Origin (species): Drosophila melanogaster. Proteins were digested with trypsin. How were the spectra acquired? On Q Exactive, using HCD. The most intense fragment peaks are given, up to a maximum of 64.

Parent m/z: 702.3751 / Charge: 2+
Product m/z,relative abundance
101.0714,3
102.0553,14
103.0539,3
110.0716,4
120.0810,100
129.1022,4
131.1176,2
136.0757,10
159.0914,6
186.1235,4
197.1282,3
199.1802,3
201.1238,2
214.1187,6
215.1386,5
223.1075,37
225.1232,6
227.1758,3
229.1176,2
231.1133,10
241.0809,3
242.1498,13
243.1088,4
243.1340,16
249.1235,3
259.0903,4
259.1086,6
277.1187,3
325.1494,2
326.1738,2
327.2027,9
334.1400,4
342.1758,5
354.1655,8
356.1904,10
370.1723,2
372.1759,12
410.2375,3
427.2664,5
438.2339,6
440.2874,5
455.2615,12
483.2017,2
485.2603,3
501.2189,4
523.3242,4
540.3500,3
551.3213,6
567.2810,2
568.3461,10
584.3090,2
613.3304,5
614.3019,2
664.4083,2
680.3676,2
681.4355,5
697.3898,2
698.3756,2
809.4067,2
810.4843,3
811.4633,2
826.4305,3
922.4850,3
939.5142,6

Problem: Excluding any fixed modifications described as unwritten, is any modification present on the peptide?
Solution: No, nothing to report.

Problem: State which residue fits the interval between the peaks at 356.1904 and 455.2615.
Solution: Delta = 99.0711; match: valine (V) (residue mass 99.0684).

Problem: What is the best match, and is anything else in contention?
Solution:
1) LQNVLIEELEFG, very high, 99%

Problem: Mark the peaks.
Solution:
* 120.0810 = immonium F
* 223.1075 = y(2)
* 243.1340 = internal IE
* 102.0553 = immonium E
* 242.1498 = b(2)
* 372.1759 = internal IEE
* 455.2615 = b(4)
* 568.3461 = b(5)
* 356.1904 = b(3)
* 327.2027 = internal NVL
* 354.1655 = internal IEE-H2O
* 438.2339 = b(4)-NH3
* 551.3213 = b(5)-NH3
* 939.5142 = b(8)
* 259.1086 = internal EF-H2O
* 214.1187 = internal NV
* 225.1232 = b(2)-NH3
* 215.1386 = internal IE-CO
* 342.1758 = internal QNV
* 440.2874 = internal NVLI
* 681.4355 = b(6)
* 427.2664 = a(4)
* 334.1400 = y(3)-H2O
* 259.0903 = internal EE
* 243.1088 = internal QN
* 501.2189 = internal EELE
* 186.1235 = internal NV-CO
* 227.1758 = internal LI
* 485.2603 = internal LIEE
* 922.4850 = b(8)-NH3
* 540.3500 = a(5)
* 249.1235 = internal EF-CO
* 277.1187 = internal EF
* 199.1802 = internal LI-CO
* 101.0714 = immonium Q
* 241.0809 = internal EE-H2O
* 664.4083 = b(6)-NH3

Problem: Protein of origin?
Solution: Corepressor of pangolin, isoform A (Coop, Q7JUZ9), residues 347 to 358; number of other genes with the same peptide: 1.

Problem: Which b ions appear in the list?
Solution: b2, b3, b4, b5, b6 and b8.

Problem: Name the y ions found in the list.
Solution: y2.